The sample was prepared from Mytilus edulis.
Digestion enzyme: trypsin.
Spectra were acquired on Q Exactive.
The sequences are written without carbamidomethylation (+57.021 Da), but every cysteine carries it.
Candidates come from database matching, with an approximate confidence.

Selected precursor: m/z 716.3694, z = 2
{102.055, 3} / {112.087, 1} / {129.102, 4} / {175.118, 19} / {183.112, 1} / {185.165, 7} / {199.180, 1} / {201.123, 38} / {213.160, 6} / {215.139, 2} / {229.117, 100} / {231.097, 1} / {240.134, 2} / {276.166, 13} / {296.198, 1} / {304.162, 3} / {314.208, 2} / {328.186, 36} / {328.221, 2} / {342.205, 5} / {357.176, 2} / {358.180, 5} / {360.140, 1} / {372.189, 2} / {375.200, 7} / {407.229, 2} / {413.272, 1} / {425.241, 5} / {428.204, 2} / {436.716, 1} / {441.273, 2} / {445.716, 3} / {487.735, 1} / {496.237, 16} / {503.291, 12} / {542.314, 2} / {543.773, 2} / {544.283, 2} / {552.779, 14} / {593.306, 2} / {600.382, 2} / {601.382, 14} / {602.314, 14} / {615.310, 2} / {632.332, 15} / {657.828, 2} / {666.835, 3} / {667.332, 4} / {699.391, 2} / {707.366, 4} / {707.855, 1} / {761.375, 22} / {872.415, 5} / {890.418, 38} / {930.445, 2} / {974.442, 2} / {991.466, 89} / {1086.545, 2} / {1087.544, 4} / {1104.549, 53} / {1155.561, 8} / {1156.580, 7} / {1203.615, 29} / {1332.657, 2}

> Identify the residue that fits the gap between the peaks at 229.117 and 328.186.
The residue mass of valine (V) is 99.068, which matches the gap of 99.069.

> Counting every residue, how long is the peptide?
The peptide has 12 residues.

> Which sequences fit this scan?
1. VEVLTEEEKAER	0.99

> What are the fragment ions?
{"175.118": "y1 +R", "304.162": "y2 +E", "375.200": "y3 +A", "503.291": "y4 +K", "632.332": "y5 +E", "761.375": "y6 +E", "890.418": "y7 +E", "445.716": "y7^2", "991.466": "y8 +T", "496.237": "y8^2", "1104.549": "y9 +L", "552.779": "y9^2", "1203.615": "y10 +V", "602.314": "y10^2", "1332.657": "y11 +E", "666.835": "y11^2", "229.117": "b2 +VE", "328.186": "b3 +V", "441.273": "b4 +L", "542.314": "b5 +T", "615.310": "y5-NH3", "372.189": "y6-H2O^2", "872.415": "y7-H2O", "974.442": "y8-NH3", "1086.545": "y9-H2O", "543.773": "y9-H2O^2", "593.306": "y10-H2O^2", "657.828": "y11-H2O^2", "201.123": "a2", "413.272": "a4", "707.366": "precursor-H2O^2", "707.855": "precursor-NH3^2", "185.165": "int. VL-CO", "213.160": "int. VL", "215.139": "int. LT", "231.097": "int. TE", "296.198": "int. VLT-H2O", "314.208": "int. VLT", "360.140": "int. TEE", "102.055": "immonium E", "112.087": "immonium R-NH3", "667.332": "y11^2+i"}

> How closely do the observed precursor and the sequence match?
The calculated m/z equals 716.3699; accordingly, the error equals -0.7 ppm.

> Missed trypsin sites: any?
The sequence shows 1: after K9.